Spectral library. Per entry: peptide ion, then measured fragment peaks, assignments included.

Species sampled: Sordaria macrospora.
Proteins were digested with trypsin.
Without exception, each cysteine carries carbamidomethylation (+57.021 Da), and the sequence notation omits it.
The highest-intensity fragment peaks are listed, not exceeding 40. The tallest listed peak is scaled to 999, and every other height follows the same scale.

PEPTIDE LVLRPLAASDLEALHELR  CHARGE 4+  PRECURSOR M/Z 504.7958
175.119 <97> = y1
183.149 <47>
185.165 <697> = a2
201.123 <54>
213.160 <165> = b2
243.135 <47> = int. LE
253.166 <150>
270.193 <81> = y2-H2O
288.203 <278> = y2
417.245 <203> = y3
480.331 <55> = int. LRPL
551.365 <129>
554.305 <999> = y4
596.339 <55>
602.340 <180>
622.403 <125>
650.434 <55>
667.388 <506> = y5
692.484 <75> = b6
721.468 <55>
735.513 <55>
738.424 <771> = y6
763.518 <155> = b7
806.436 <55>
824.465 <818>
834.551 <43> = b8
849.453 <152> = y7-H2O
867.469 <685> = y7
923.529 <288>
937.538 <143>
980.553 <236> = y8
1036.615 <45> = b10
1037.605 <57>
1066.593 <90>
1095.572 <121> = y9
1137.637 <100>
1182.604 <150> = y10
1250.707 <61>
1804.003 <431> = y16
1903.073 <313> = y17
Match probability: 99%

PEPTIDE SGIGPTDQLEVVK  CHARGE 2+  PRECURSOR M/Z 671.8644
127.086 <153> = int. GP-CO
129.102 <195> = y1-H2O
130.086 <120> = y1-NH3
136.076 <74>
147.112 <344> = y1
155.082 <128> = int. GP
171.112 <102> = int. GI
175.087 <63>
175.119 <68>
211.107 <63>
228.134 <107> = int. GIG
240.133 <69> = b3-H2O
246.181 <208> = y2
256.130 <76> = int. GPT
258.144 <124> = b3
315.166 <137> = b4
341.218 <64>
345.249 <120> = y3
446.272 <74>
457.252 <133> = y8-H2O^2
474.293 <151> = y4
514.785 <551> = y9^2
534.290 <226> = y10-H2O^2
543.296 <231> = y10^2
587.373 <172> = y5
629.321 <154>
662.857 <138> = p-H2O^2
684.323 <95> = int. PTDQLE
706.386 <209>
715.432 <205> = y6
783.390 <100>
830.460 <362> = y7
840.401 <111>
882.447 <66>
903.420 <96>
931.513 <406> = y8
939.476 <80>
1028.562 <619> = y9
1067.566 <79> = y10-H2O
1085.583 <999> = y10
Match probability: 99%

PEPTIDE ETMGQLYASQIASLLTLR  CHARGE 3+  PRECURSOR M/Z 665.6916
175.119 <71> = y1
213.087 <18> = b2-H2O
216.097 <78> = int. SQ
235.108 <19> = int. YA
254.149 <27>
277.155 <23> = int. LY
287.134 <21> = int. ASQ
288.203 <26> = y2
301.843 <34>
317.129 <51> = int. MGQ
344.128 <33> = b3-H2O
371.167 <26>
389.251 <167> = y3
401.147 <26> = b4-H2O
412.186 <24>
418.173 <28> = int. TMGQ
450.270 <20>
502.334 <268> = y4
529.209 <87> = b5-H2O
547.217 <26> = b5
615.421 <119> = y5
625.269 <21>
642.291 <146> = b6-H2O
660.299 <72> = b6
702.449 <572> = y6
755.473 <29> = y7-H2O
773.485 <999> = y7
805.348 <70> = b7-H2O
823.360 <93> = b7
876.382 <68> = b8-H2O
886.570 <328> = y8
887.562 <29>
894.396 <56> = b8
963.416 <32> = b9-H2O
997.549 <25>
1014.629 <53> = y9
1091.487 <40> = b10-H2O
1101.645 <113> = y10
1109.477 <46> = b10
1172.689 <69> = y11
Match probability: 99%

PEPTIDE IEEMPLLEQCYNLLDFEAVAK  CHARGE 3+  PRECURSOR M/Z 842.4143
183.150 <166> = int. PL-CO
200.139 <111> = y2-H2O
211.143 <211> = int. PL
215.139 <322> = a2
218.150 <302> = y2
240.099 <91>
243.134 <643> = b2
278.113 <82> = int. YN
301.789 <81>
317.218 <152> = y3
324.228 <159> = int. PLL
372.176 <852> = b3
388.256 <223> = y4
390.135 <66> = int. EEM
400.127 <103>
438.143 <108> = int. CYN
453.273 <197> = int. PLLE
463.182 <190> = int. DFEA
503.219 <195> = b4
517.299 <167> = y5
581.323 <172>
600.268 <72> = b5
662.259 <66>
664.370 <346> = y6
695.388 <100>
713.353 <367> = b6
779.394 <980> = y7
824.448 <63>
826.436 <192> = b7
856.513 <69>
892.475 <999> = y8
955.476 <79> = b8
1005.572 <253> = y9
1006.563 <118>
1018.460 <63>
1119.599 <427> = y10
1131.542 <207>
1152.617 <69>
1282.656 <299> = y11
1442.691 <292> = y12
Match probability: 99%

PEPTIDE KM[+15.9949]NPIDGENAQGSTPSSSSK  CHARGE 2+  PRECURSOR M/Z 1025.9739
147.112 <39> = y1
197.694 <56>
212.139 <57> = b2-CH4SO
234.146 <63> = y2
262.085 <36> = int. M[+15.9949]N
276.137 <36> = b2
321.178 <49> = y3
326.178 <90>
373.155 <111> = b3-NH3
390.180 <63> = b3
408.207 <52> = y4
574.277 <34> = y6-H2O
592.294 <883> = y6
651.344 <182> = b6-CH4SO
693.340 <113> = y7
715.346 <407> = b6
780.371 <42> = y8
831.880 <62>
837.397 <304> = y9
888.898 <50>
948.435 <95> = y10-NH3
965.448 <39> = y10
966.440 <43>
994.474 <999>
994.959 <79>
1017.454 <134> = p-NH3^2
1017.943 <109>
1036.487 <92> = y11
1037.478 <118>
1150.527 <48> = y12
1151.528 <133>
1336.590 <519> = y14
1338.554 <57>
1396.627 <77>
1451.613 <149> = y15
1460.634 <159>
1644.710 <53> = y17-NH3
1662.759 <328>
1776.778 <60>
1968.905 <167>
Match probability: 99%